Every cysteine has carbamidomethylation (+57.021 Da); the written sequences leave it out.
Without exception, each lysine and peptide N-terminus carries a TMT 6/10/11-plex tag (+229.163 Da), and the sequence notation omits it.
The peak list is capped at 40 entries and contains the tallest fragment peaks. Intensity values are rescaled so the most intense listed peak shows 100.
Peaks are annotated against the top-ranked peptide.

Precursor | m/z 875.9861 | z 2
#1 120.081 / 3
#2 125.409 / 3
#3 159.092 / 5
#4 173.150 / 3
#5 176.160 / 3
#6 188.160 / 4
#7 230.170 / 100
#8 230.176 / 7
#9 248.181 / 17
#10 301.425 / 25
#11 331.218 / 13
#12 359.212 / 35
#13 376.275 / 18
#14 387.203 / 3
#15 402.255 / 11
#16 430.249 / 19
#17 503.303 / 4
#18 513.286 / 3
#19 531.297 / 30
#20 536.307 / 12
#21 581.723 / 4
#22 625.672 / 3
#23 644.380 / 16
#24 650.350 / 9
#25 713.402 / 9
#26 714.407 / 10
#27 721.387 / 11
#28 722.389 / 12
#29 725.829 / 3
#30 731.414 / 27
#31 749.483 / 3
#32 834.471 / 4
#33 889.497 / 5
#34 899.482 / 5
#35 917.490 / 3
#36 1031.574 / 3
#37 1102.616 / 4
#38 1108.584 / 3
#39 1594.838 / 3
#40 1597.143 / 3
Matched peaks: 230.170 -> tag ion | 359.212 -> b1 | 531.297 -> b3 | 731.414 -> b5 | 430.249 -> b2 | 376.275 -> y1 | 644.380 -> b4 | 331.218 -> a1 | 536.307 -> y2 | 402.255 -> a2 | 721.387 -> y4 | 650.350 -> y3 | 713.402 -> b5-H2O | 159.092 -> immonium W | 889.497 -> a6 | 899.482 -> b6-H2O | 503.303 -> a3 | 834.471 -> y5 | 513.286 -> b3-H2O | 387.203 -> int. LSW | 917.490 -> b6
Suggested sequence: EATLSWLANCK
Estimated confidence: very high
Molecular formula: C72[13C]8H129N17[15N]2O22S
Monoisotopic mass: 1749.9489 Da
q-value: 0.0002

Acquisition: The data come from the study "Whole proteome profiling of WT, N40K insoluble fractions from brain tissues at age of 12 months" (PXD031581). Source species: Mus musculus. Conditions of this sample: run type: fraction series; material: hippocampus; time: 12 months of age; extract: RIPA-insoluble fraction (8 M urea, 2% SDS); tmt mix: wild type and N40K transgenic; fraction: 25. Proteins were subjected to digestion with trypsin. MS/MS on Q Exactive HF, fragmentation by HCD.